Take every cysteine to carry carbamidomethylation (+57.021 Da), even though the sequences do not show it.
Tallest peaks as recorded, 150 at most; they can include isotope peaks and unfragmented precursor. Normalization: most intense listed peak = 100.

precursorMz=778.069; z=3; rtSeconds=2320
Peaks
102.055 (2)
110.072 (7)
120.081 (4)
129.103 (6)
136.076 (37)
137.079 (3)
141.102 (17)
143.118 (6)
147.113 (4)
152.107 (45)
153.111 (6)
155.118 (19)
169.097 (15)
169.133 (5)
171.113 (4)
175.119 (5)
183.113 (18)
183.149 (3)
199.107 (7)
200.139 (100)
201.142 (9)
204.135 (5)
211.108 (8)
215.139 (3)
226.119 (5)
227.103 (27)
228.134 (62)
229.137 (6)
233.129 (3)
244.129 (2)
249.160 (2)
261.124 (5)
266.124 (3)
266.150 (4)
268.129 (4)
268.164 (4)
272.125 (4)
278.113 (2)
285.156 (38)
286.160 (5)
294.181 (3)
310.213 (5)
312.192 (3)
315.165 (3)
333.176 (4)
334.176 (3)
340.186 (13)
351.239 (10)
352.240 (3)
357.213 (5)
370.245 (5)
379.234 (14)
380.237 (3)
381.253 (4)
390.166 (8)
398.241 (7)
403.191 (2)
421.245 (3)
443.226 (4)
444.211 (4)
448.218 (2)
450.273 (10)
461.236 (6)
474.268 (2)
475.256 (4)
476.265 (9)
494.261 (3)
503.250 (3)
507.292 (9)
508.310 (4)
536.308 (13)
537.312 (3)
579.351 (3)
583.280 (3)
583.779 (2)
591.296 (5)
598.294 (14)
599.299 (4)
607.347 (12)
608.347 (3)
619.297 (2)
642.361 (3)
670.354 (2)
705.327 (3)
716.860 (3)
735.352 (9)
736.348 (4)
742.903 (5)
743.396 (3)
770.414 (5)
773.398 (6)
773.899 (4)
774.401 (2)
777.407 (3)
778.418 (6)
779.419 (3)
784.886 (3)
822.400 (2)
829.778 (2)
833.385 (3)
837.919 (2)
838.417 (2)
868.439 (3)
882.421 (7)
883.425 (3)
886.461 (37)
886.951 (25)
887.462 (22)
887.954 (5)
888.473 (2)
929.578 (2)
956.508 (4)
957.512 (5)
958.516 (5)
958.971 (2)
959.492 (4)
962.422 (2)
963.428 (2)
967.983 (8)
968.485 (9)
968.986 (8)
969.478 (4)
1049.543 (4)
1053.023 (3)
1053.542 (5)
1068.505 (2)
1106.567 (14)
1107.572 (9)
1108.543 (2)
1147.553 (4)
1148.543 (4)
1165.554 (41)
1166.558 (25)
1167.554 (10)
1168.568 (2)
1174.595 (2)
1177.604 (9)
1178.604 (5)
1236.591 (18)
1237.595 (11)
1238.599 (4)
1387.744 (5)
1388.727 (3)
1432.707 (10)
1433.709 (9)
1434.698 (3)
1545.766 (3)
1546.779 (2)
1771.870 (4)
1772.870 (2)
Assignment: NIGIYPEIK[+68.0262]APWFHHQEGK
Conf.: firm
Could also be: -
PTMs: crotonylation on K9
Theoretical neutral mass: 2331.1800 Da
Cleavages seen: 17 of 18
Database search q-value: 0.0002
Species: Escherichia coli
Measured neutral mass: 2331.185 Da
Fragment matches: 147.11 [y1]; 204.14 [y2]; 333.18 [y3]; 461.24 [y4]; 598.29 [y5]; 735.35 [y6]; 882.42 [y7]; 1068.51 [y8]; 1165.55 [y9]; 583.28 [y9^2+]; 1236.59 [y10]; 1432.71 [y11]; 716.86 [y11^2+]; 773.40 [y12^2+]; 837.92 [y13^2+]; 1771.87 [y14]; 886.46 [y14^2+]; 967.98 [y15^2+]; 1053.02 [y17^2+]; 228.13 [b2]; 285.16 [b3]; 398.24 [b4]; 129.10 [y1-H2O]; 315.17 [y3-H2O]; 443.23 [y4-H2O]; 444.21 [y4-NH3]; 1147.55 [y9-H2O]; 958.97 [y15-H2O^2+]; 211.11 [b2-NH3]; 268.13 [b3-NH3]; 200.14 [a2]; 370.25 [a4]; 141.10 [internal-AP-CO]; 143.12 [internal-IG-CO]; 169.10 [internal-AP]; 171.11 [internal-IG]; 199.11 [internal-PE-CO]; 227.10 [internal-PE]; 233.13 [internal-YP-CO]; 261.12 [internal-YP]; 266.12 [internal-HQ]; 268.16 [internal-K[+68.0262]A]; 310.21 [internal-IK[+68.0262]]; 334.18 [internal-GIY]; 340.19 [internal-PEI]; 390.17 [internal-YPE]; 503.25 [internal-IYPE]; 536.31 [internal-PEIK[+68.0262]]; 607.35 [internal-PEIK[+68.0262]A]; 705.33 [internal-PWFHH]; 833.39 [internal-PWFHHQ]; 102.06 [immonium E]; 110.07 [immonium H]; 120.08 [immonium F]; 136.08 [immonium Y]; 137.08 [immonium Y M+1]; 201.14 [a2 M+1]; 229.14 [b2 M+1]; 286.16 [b3 M+1]; 537.31 [internal-PEIK[+68.0262] M+1]; 583.78 [y9^2+ M+1]; 599.30 [y5 M+1]; 608.35 [internal-PEIK[+68.0262]A M+1]; 736.35 [y6 M+1]; 773.90 [y12^2+ M+1]; 774.40 [y12^2+ M+2]; 838.42 [y13^2+ M+1]; 883.43 [y7 M+1]; 968.49 [y15^2+ M+1]; 968.99 [y15^2+ M+2]; 1166.56 [y9 M+1]; 1167.55 [y9 M+2]; 1237.60 [y10 M+1]; 1238.60 [y10 M+2]; 1433.71 [y11 M+1]; 1772.87 [y14 M+1]

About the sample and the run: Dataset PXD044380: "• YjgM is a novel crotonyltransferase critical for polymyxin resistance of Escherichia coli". Sample species: Escherichia coli. The sample: material: whole-cell protein; genotype: wild type; extract: crotonyl-lysine peptide enrichment. Protease: trypsin. Instrument and fragmentation method: Q Exactive, HCD.